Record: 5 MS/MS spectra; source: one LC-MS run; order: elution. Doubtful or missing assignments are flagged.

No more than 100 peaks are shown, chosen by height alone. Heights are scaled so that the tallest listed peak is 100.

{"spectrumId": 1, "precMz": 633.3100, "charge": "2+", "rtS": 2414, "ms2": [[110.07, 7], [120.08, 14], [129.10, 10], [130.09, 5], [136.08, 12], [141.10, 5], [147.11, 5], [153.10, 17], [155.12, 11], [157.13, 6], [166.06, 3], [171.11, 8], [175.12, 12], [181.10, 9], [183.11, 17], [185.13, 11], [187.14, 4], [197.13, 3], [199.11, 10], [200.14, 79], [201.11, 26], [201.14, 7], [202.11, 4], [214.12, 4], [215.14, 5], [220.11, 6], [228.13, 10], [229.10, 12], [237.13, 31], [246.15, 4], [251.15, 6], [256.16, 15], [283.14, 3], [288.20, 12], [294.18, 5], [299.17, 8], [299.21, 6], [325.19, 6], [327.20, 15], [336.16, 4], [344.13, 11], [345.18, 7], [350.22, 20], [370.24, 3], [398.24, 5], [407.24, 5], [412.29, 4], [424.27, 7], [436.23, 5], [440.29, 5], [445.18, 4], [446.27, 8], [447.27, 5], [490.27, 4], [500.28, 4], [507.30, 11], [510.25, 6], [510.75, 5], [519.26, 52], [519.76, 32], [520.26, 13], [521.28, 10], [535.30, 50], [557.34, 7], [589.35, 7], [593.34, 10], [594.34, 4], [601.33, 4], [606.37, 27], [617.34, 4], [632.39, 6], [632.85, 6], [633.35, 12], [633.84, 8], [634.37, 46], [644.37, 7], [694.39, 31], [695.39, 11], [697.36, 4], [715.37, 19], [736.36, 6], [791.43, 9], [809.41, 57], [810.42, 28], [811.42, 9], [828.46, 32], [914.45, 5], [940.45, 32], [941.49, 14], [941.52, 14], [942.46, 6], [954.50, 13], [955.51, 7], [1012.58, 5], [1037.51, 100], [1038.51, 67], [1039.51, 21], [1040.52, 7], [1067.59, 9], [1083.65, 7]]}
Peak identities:
imm F	120.08
y1	175.12
a2	200.14
a2 13C	201.14
b2	228.13
y2	246.15
b3	325.19
internal PMD	344.13
internal PMDT	445.18
y4	446.27
y9-H2O(2+)	510.25
y9-H2O(2+) 13C	510.75
y9(2+)	519.26
y9(2+) 13C	519.76
y9(2+) 13C2	520.26
y5	593.34
y6	694.39
y6 13C	695.39
y7	809.41
y7 13C	810.42
y7 13C2	811.42
y8	940.45
y9	1037.51
y9 13C	1038.51
y9 13C2	1039.51
y9 13C3	1040.52
Sequences that fit:
1. NLPMDTFTVAR selected as M+1: 70%
2. N(deam)LPMDTFTVAR: 20%
The 1 Da shift has two readings: isotope or deamidation.

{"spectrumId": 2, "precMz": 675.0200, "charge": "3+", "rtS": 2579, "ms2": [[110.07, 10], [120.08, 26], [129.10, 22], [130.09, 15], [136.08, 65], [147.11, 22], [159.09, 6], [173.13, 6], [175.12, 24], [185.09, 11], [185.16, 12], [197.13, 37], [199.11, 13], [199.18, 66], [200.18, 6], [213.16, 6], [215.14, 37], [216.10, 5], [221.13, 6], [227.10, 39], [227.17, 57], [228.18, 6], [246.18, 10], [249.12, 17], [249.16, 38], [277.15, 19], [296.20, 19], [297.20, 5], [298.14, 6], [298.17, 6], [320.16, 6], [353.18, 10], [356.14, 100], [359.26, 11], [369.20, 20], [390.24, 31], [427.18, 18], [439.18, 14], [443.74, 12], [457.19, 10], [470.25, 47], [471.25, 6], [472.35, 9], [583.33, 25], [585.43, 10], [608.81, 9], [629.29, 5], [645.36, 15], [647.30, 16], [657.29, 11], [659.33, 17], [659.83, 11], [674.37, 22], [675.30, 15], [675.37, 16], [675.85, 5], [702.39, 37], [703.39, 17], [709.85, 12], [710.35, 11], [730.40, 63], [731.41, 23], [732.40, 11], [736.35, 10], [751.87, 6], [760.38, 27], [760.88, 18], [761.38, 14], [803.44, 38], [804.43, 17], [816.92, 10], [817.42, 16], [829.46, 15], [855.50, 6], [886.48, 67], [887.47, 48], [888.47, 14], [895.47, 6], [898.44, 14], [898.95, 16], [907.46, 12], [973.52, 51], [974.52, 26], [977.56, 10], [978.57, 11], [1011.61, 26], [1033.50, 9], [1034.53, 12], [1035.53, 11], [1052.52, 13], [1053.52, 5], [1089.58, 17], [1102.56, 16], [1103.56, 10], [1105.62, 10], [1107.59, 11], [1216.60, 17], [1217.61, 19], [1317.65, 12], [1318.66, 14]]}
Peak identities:
imm H	110.07
imm F	120.08
imm Y	136.08
y1	175.12
internal LT-H2O	197.13
a2	199.18
a2 13C	200.18
internal LT	215.14
internal TN	216.10
b2	227.17
b2 13C	228.18
internal LY-CO	249.16
internal LY	277.15
y3	369.20
b3	390.24
y4	470.25
y4 13C	471.25
y5	583.33
y11(2+)	608.81
y12(2+)	659.33
y12(2+) 13C	659.83
y13(2+)	709.85
y13(2+) 13C	710.35
y6	730.40
y6 13C	731.41
y14-NH3(2+)	751.87
y14(2+)	760.38
y14(2+) 13C	760.88
y14(2+) 13C2	761.38
y15(2+)	816.92
y15(2+) 13C	817.42
y7	829.46
y8	886.48
y16(2+)	898.44
y16(2+) 13C	898.95
y9	973.52
y9 13C	974.52
y10	1102.56
y10 13C	1103.56
y11	1216.60
y11 13C	1217.61
y12	1317.65
y12 13C	1318.66
Sequences that fit:
1. LLYLTTTNESGVFITGHR selected as M+1: 90%

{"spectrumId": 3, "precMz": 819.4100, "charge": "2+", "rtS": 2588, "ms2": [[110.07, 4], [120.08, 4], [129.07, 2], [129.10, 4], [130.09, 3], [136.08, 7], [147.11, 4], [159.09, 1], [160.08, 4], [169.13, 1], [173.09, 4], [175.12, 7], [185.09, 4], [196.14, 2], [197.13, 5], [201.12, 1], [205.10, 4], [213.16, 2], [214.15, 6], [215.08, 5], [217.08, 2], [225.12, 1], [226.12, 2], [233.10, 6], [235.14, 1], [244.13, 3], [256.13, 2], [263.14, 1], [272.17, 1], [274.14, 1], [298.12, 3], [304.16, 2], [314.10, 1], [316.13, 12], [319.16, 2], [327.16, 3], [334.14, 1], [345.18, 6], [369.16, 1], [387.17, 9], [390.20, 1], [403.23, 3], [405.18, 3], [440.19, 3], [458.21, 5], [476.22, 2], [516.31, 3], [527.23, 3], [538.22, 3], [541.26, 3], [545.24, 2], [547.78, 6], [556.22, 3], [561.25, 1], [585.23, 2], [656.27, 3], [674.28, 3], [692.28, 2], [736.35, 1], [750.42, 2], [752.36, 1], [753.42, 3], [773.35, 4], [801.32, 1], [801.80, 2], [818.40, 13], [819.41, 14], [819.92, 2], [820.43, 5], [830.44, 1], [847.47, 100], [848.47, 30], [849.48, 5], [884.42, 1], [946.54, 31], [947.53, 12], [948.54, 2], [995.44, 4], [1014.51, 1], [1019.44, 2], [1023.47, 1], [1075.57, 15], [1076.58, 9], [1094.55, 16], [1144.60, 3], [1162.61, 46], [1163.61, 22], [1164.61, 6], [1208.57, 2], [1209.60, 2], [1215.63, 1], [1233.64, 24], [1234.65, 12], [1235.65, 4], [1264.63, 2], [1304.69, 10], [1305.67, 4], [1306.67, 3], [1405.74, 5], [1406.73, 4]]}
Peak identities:
imm F	120.08
internal VP-CO	169.13
internal TA	173.09
y1	175.12
internal PS	185.09
internal VP	197.13
a2	205.10
internal LV	213.16
b2-H2O	215.08
internal SE	217.08
internal TAA-H2O	226.12
b2	233.10
internal TAA	244.13
internal TTA-H2O	256.13
internal TTA	274.14
y2	304.16
b3-H2O	316.13
b3	334.14
internal TTAA	345.18
b4-H2O	387.17
y3	403.23
b4	405.18
b5-H2O	458.21
b5	476.22
y4	516.31
b6-H2O	545.24
b7-H2O	674.28
b7	692.28
y6	750.42
b8-H2O	773.35
prec(2+)	819.41
y7-NH3	830.44
y7	847.47
y7 13C	848.47
y7 13C2	849.48
y8	946.54
y8 13C	947.53
y8 13C2	948.54
y9	1075.57
y9 13C	1076.58
y10-H2O	1144.60
y10	1162.61
y10 13C	1163.61
y10 13C2	1164.61
y11-H2O	1215.63
y11	1233.64
y11 13C	1234.65
y11 13C2	1235.65
y12	1304.69
y13	1405.74
Sequences that fit:
1. MTTAASEVPSFLVER: 99%

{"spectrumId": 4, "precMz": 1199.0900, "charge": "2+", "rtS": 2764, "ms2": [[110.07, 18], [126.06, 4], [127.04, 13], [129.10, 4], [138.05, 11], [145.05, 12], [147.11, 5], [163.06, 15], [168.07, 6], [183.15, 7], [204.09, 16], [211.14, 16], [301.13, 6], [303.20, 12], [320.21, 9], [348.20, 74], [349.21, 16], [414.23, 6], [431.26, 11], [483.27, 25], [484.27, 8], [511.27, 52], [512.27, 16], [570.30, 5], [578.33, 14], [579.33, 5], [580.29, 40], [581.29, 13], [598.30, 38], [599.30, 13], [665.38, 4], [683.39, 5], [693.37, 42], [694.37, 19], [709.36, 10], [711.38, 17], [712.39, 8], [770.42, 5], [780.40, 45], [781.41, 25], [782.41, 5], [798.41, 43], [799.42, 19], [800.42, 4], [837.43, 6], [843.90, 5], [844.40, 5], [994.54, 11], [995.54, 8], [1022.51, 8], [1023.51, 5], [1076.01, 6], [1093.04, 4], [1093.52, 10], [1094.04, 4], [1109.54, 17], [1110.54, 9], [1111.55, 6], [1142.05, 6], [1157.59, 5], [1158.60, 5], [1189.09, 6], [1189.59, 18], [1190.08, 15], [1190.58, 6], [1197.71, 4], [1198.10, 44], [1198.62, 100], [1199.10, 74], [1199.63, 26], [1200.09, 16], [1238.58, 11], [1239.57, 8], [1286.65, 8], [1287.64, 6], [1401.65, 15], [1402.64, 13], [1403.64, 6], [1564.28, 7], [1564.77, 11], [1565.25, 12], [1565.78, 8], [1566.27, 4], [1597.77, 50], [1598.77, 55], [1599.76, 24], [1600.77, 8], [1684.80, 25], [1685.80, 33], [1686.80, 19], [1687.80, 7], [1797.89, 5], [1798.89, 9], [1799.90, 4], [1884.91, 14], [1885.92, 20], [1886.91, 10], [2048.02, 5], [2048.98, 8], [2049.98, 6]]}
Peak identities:
imm H	110.07
y1-H2O	129.10
y1	147.11
y3	303.20
y4-NH3	414.23
y4	431.26
y5	578.33
y5 13C	579.33
y6	709.36
y7	837.43
y9	1022.51
y9 13C	1023.51
y10	1109.54
y10 13C	1110.54
y10 13C2	1111.55
y11	1238.58
y11 13C	1239.57
y12	1401.65
y12 13C	1402.64
y12 13C2	1403.64
y14	1597.77
y14 13C	1598.77
y14 13C2	1599.76
y14 13C3	1600.77
y15	1684.80
y15 13C	1685.80
y15 13C2	1686.80
y15 13C3	1687.80
y16	1797.89
y16 13C	1798.89
y16 13C2	1799.90
y17	1884.91
y17 13C	1885.92
y17 13C2	1886.91
Sequences that fit:
1. (ac)-LGHYSLSPVYESGQQMFQGVK: 90%

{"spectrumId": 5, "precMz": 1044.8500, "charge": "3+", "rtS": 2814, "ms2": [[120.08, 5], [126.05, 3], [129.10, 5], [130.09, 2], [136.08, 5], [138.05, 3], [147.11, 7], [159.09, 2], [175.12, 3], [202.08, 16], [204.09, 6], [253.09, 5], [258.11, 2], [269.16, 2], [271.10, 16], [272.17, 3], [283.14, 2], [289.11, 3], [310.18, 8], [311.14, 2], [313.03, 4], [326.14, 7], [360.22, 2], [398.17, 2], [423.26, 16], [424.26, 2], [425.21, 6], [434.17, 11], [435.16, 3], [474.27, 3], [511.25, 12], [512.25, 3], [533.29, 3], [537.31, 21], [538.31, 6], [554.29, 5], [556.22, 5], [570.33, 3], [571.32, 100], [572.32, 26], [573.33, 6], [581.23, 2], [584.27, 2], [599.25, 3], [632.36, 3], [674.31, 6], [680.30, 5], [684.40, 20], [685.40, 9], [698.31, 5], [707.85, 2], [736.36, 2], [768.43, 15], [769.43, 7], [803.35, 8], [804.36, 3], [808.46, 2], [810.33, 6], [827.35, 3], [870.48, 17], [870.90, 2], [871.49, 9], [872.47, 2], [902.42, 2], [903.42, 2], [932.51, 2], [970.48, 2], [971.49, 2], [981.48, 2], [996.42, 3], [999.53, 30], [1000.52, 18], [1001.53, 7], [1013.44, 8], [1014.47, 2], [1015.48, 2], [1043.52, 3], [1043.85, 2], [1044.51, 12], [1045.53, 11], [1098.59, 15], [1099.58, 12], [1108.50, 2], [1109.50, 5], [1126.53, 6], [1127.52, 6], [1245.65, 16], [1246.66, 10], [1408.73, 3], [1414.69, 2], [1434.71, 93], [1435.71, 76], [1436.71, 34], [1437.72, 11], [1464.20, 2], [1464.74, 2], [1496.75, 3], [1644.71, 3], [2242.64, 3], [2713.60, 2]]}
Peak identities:
imm F	120.08
y1-H2O	129.10
y1-NH3	130.09
y1	147.11
imm W	159.09
internal NSS-H2O	271.10
internal NSS	289.11
internal PNN	326.14
y3	360.22
internal PNNV	425.21
y4	474.27
y5-NH3	554.29
y5	571.32
y5 13C	572.32
y5 13C2	573.33
y6	684.40
y6 13C	685.40
y7	870.48
y7 13C	871.49
y8	999.53
y8 13C	1000.52
y8 13C2	1001.53
y9	1098.59
y10	1245.65
y10 13C	1246.66
Sequences that fit:
1. (ac)-EVDQQLLSVQTRNSSC(cam)FVEWIPNNVK: 90%

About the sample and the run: Organism(s): Homo sapiens. The protease used was trypsin. The fragments were produced by HCD.